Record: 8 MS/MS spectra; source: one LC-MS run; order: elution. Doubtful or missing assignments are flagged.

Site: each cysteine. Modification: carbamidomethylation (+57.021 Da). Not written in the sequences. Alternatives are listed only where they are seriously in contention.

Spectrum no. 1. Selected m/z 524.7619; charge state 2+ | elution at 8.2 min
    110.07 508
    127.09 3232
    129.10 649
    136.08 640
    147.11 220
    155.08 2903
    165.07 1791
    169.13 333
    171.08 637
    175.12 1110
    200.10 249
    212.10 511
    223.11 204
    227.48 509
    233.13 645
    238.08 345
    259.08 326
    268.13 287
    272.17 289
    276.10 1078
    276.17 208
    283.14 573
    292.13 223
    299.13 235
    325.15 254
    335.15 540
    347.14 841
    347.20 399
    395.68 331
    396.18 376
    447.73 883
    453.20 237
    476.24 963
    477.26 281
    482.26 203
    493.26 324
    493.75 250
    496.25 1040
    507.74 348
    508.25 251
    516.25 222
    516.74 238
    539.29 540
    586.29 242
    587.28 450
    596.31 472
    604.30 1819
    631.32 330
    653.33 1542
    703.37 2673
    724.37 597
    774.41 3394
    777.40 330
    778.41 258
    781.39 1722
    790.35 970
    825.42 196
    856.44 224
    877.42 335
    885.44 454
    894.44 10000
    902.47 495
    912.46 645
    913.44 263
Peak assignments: 894.44 -> y10, 127.09 -> a2, 155.08 -> b2, 781.39 -> y9, 653.33 -> y7, 175.12 -> y1, 496.25 -> y11^2, 447.73 -> y10^2, 171.08 -> internal P[+15.9949]G, 724.37 -> y8, 283.14 -> internal AGGP, 539.29 -> y5, 212.10 -> internal GGP, 596.31 -> y6, 396.18 -> b5, 877.42 -> y10-17, 272.17 -> y2, 268.13 -> b3, 325.15 -> b4, 453.20 -> b6, 299.13 -> internal P[+15.9949]GAG, 516.25 -> parent-17^2
Proposed sequence: GPP[+15.9949]GAGGPP[+15.9949]GPR, 0.70

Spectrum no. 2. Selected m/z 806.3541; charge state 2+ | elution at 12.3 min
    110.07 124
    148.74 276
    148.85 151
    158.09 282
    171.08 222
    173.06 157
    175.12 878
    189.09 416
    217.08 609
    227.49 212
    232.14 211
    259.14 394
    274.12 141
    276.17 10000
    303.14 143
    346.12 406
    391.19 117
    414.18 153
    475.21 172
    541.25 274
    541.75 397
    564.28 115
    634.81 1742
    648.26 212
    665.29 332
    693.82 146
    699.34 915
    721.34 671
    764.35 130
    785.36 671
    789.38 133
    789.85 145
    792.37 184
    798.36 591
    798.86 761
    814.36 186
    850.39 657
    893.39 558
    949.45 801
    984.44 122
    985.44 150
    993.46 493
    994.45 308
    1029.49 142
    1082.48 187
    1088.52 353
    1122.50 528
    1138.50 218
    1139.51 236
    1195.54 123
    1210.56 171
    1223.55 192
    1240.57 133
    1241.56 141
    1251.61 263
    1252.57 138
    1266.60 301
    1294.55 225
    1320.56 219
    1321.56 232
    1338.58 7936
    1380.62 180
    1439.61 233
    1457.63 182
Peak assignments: 1338.58 -> y14, 175.12 -> y1, 158.09 -> y1-17, 541.25 -> y11^2, 1321.56 -> y14-17, 1320.56 -> y14-18, 1138.50 -> y12, 814.36 -> y8, 985.44 -> y10 13C, 274.12 -> b2, 984.44 -> y10
Proposed sequence: ICEAGPP[+15.9949]GPP[+15.9949]GSP[+15.9949]GDR, 0.35

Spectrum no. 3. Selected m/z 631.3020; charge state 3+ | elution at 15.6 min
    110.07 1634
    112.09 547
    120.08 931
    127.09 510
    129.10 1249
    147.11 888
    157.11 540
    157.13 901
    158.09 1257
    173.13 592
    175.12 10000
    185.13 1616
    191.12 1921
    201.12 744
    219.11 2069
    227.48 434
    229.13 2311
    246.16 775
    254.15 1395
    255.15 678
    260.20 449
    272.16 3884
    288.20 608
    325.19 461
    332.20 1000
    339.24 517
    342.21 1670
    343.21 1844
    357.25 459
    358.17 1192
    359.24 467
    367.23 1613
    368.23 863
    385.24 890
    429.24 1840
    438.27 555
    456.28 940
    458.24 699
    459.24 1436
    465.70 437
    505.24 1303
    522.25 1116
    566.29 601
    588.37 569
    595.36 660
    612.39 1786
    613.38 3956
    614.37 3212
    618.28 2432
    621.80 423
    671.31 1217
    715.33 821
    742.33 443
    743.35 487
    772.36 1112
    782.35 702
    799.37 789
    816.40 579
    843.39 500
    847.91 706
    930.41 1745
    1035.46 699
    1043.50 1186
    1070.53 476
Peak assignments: 229.13 -> a2, 930.41 -> b8, 459.24 -> y4-17, 129.10 -> y1-18, 1043.50 -> b9, 147.11 -> y1, 260.20 -> y2
Proposed sequence: QQNDELTTLADDAQ[+0.9840]SLK isolated at M+1, 0.10; QQN[+0.9840]DELTTLADDAQSLK isolated at M+1, 0.10; Q[+0.9840]QNDELTTLADDAQSLK isolated at M+1, 0.05

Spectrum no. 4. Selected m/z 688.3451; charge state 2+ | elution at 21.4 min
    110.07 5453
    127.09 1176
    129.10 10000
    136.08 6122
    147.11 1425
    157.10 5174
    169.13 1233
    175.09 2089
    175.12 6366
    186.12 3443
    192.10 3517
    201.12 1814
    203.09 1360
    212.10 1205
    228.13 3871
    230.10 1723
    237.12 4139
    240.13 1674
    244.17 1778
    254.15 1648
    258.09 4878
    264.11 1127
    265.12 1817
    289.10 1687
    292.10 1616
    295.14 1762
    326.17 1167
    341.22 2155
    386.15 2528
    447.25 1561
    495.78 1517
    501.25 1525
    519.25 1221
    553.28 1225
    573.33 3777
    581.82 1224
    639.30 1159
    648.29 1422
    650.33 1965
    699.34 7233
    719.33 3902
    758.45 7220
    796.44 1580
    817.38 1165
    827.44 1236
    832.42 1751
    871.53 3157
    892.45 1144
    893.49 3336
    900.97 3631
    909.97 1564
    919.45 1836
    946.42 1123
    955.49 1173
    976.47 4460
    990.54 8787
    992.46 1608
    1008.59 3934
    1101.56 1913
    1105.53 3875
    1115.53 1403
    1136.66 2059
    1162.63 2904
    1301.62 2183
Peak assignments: 129.10 -> y1-18, 990.54 -> y9, 258.09 -> b2, 893.49 -> y8, 386.15 -> b3, 341.22 -> y3, 1101.56 -> y10-17, 244.17 -> y2, 230.10 -> a2, 796.44 -> y7, 447.25 -> y8^2, 501.25 -> y4, 495.78 -> y9^2, 147.11 -> y1
Proposed sequence: PCQPPPVVCPPK, 0.99

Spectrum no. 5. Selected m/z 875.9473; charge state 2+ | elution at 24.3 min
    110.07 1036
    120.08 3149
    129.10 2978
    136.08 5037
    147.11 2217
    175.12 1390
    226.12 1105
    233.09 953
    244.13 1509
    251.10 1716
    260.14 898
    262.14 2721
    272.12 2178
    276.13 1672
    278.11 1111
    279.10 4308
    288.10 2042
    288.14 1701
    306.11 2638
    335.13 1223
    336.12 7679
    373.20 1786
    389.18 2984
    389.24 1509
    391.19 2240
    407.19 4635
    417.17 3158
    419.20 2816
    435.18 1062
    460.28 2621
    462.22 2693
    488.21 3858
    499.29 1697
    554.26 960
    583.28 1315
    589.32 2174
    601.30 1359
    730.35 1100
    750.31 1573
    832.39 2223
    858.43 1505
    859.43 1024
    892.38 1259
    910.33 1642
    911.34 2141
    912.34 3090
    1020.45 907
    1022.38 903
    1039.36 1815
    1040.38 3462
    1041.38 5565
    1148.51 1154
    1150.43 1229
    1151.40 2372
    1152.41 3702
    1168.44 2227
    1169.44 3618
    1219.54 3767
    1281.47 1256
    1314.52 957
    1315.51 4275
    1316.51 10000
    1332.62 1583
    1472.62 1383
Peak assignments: 488.21 -> b4, 417.17 -> b3, 389.18 -> a3, 129.10 -> y1-18, 147.11 -> y1, 288.14 -> b2, 1332.62 -> b11, 858.43 -> b7, 601.30 -> b5, 583.28 -> b5-18, 730.35 -> b6, 260.14 -> a2
Proposed sequence: TWEALEKCKDAGLTK isolated at M+1, 0.70

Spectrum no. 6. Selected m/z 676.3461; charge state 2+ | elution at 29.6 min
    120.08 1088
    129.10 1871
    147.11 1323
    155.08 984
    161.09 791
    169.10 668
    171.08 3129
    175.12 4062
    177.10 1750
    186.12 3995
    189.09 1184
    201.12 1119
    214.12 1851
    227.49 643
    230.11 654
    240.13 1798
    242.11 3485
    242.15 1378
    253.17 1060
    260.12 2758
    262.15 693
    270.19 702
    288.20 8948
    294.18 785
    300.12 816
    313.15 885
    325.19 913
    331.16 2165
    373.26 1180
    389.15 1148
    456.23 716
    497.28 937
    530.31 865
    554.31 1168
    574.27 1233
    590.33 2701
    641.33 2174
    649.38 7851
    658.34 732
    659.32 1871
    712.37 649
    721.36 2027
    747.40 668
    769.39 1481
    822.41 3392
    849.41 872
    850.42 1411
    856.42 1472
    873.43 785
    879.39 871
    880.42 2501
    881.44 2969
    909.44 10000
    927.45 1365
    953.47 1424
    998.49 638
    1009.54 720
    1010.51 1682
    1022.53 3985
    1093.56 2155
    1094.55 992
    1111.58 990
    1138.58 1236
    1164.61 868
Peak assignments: 909.44 -> b8-18, 186.12 -> a2, 881.44 -> y7, 129.10 -> y1-18, 214.12 -> b2, 927.45 -> b8, 147.11 -> y1, 1138.58 -> y9, 120.08 -> imm. F, 325.19 -> b6-18^2, 294.18 -> y2, 1009.54 -> y8
Proposed sequence: NVEKPVQ[+0.9840]MMFK, 0.85

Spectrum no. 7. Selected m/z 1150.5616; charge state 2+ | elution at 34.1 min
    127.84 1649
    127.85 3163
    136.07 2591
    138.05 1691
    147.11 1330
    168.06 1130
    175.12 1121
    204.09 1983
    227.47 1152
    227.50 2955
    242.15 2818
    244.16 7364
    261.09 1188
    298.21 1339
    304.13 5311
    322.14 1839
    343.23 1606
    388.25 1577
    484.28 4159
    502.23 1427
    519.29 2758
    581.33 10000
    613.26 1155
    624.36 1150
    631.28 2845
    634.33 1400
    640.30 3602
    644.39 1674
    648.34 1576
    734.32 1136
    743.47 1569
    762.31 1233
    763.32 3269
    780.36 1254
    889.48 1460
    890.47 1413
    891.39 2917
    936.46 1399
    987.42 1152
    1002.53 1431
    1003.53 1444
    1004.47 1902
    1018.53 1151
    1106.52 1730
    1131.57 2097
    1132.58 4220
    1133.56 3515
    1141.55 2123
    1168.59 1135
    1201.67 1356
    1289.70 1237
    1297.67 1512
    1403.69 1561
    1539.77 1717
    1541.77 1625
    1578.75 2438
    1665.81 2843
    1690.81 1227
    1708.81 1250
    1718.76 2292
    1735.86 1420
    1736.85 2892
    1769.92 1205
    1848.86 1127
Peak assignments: 244.16 -> y2, 304.13 -> b3-18, 1736.85 -> y18 13C, 136.07 -> imm. Y, 322.14 -> b3, 644.39 -> y6, 343.23 -> y3, 743.47 -> y7, 1403.69 -> y14, 1002.53 -> y10, 1735.86 -> y18, 634.33 -> b6, 1201.67 -> y12, 147.11 -> y1
Proposed sequence: GTYIQASSSDSAQGSDVSLTVPK isolated at M+2, 0.95

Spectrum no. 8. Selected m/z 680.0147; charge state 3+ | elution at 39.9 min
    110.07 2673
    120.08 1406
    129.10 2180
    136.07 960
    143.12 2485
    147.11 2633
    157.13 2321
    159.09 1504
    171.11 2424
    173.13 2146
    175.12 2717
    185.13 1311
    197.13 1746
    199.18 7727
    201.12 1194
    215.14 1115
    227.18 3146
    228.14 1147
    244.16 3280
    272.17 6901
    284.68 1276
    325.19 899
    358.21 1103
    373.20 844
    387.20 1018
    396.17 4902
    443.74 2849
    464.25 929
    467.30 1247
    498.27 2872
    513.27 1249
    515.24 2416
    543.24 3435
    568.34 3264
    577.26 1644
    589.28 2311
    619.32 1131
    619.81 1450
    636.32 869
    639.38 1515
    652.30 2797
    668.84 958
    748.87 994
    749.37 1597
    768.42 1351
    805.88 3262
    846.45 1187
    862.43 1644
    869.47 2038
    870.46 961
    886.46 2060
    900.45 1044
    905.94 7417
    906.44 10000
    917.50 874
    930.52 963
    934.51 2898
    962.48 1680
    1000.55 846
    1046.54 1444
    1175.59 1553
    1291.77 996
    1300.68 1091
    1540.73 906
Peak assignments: 906.44 -> y15^2 13C, 199.18 -> a2, 905.94 -> y15^2, 272.17 -> y2, 805.88 -> y13^2, 227.18 -> b2, 498.27 -> y4, 175.12 -> y1, 962.48 -> y16^2, 862.43 -> y14^2, 749.37 -> y12^2 13C, 513.27 -> y8^2, 619.32 -> y10^2, 748.87 -> y12^2, 668.84 -> y11^2
Proposed sequence: LLSLNCVPDRELEPEPR isolated at M+1, 0.99

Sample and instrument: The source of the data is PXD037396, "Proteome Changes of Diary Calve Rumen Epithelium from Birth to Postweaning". Sample origin: Bos taurus. Recorded for this sample: strain: Holstein; material: rumen epithelium. Digestion: trypsin. Spectra from Q Exactive HF, fragmentation method HCD.